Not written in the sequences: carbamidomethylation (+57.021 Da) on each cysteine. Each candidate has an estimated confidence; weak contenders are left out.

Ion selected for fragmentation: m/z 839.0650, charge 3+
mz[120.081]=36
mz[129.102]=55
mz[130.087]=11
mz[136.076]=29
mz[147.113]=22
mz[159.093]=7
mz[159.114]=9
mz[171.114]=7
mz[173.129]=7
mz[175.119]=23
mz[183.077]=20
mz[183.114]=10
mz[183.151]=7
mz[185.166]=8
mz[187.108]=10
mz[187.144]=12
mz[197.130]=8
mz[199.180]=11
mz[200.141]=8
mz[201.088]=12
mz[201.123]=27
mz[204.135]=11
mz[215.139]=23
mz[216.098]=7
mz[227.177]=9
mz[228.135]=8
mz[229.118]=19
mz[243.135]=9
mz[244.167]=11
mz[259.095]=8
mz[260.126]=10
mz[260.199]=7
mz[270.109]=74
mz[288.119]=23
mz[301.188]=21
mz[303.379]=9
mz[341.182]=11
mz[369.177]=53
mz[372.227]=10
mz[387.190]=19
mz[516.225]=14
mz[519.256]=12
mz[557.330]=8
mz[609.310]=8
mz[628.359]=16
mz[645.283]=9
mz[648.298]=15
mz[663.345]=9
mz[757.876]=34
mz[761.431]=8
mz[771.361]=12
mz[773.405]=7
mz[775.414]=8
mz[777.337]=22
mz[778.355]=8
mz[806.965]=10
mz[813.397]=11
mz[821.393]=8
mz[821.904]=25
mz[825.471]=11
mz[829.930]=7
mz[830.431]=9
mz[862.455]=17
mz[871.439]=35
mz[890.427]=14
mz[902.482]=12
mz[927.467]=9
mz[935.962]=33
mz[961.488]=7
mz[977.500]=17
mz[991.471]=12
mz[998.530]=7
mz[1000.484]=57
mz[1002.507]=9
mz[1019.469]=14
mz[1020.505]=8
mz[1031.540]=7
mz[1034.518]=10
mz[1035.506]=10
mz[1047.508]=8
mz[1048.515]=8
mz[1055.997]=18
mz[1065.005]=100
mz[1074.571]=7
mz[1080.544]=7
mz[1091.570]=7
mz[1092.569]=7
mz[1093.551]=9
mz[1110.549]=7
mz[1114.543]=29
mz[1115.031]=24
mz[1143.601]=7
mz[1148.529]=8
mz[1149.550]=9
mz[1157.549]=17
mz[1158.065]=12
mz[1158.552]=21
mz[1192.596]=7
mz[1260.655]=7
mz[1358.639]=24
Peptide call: (ac)-SASVEEEVQRPLEELEEQSER (very strong, 99%)
Monoisotopic mass: 2514.1722 Da; Error: +0.4 ppm; Bond coverage: 16 of 20; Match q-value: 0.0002; Observed mass: 2514.173 Da; Residues whose order the peaks leave open: S1-A2, P11-L12, Q18-E20
Peak annotations:
  175.119 y1
  519.256 y4
  260.126 y4++
  648.298 y5
  777.337 y6
  890.427 y7
  1019.469 y8
  1148.529 y9
  1358.639 y11
  757.876 y12++
  821.904 y13++
  871.439 y14++
  935.962 y15++
  1000.484 y16++
  1065.005 y17++
  1114.543 y18++
  1158.065 y19++
  201.088 b2
  288.119 b3
  387.190 b4
  516.225 b5
  645.283 b6
  1157.549 b10
  813.397 b14++
  991.471 y16-H2O++
  1055.997 y17-H2O++
  1149.550 y19-NH3++
  183.077 b2-H2O
  270.109 b3-H2O
  369.177 b4-H2O
  159.114 int SV-CO
  187.108 int SV
  200.141 int VQ-CO
  201.123 int VE-CO
  215.139 int LE-CO
  216.098 int QS
  228.135 int VQ
  229.118 int VE
  243.135 int LE
  259.095 int EE
  1158.552 b10 13C

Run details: Peptides were generated by digestion with trypsin. The fragmentation method was HCD.